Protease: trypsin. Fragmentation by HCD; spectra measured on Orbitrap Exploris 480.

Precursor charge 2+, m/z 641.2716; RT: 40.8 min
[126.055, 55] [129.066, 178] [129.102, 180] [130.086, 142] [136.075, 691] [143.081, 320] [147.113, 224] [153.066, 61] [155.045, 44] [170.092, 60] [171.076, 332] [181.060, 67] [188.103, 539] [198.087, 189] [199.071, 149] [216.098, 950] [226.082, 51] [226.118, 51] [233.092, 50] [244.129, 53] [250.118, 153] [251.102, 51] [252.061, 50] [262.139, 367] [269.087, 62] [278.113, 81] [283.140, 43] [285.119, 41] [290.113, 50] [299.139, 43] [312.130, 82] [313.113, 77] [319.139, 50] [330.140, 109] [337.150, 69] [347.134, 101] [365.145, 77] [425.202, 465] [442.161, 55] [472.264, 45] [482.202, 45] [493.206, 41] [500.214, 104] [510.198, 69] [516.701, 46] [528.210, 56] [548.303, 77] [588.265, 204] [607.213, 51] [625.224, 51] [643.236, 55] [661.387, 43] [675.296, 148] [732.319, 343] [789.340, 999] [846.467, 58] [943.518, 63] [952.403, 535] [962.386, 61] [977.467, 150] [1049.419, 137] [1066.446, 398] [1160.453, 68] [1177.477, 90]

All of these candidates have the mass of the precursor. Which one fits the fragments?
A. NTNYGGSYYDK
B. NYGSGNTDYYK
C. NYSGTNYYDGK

Best fit: A
In terms of matched b and y ions, the counts are 12 for A, 3 for B and 3 for C.

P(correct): 99%
What each peak is:
- y1-H2O, 129.102
- y1-NH3, 130.086
- immonium Y, 136.075
- y1, 147.113
- a2, 188.103
- b2-H2O, 198.087
- b2-NH3, 199.071
- b2, 216.098
- int SY-H2O, 233.092
- y2-H2O, 244.129
- int NY-CO, 250.118
- int SY, 251.102
- y2, 262.139
- int NY, 278.113
- b3-H2O, 312.130
- b3-NH3, 313.113
- b3, 330.140
- int YGGS, 365.145
- y3, 425.202
- int YYD, 442.161
- b4, 493.206
- y4, 588.265
- y5, 675.296
- y6, 732.319
- y7, 789.340
- y8, 952.403
- y9-NH3, 1049.419
- y9, 1066.446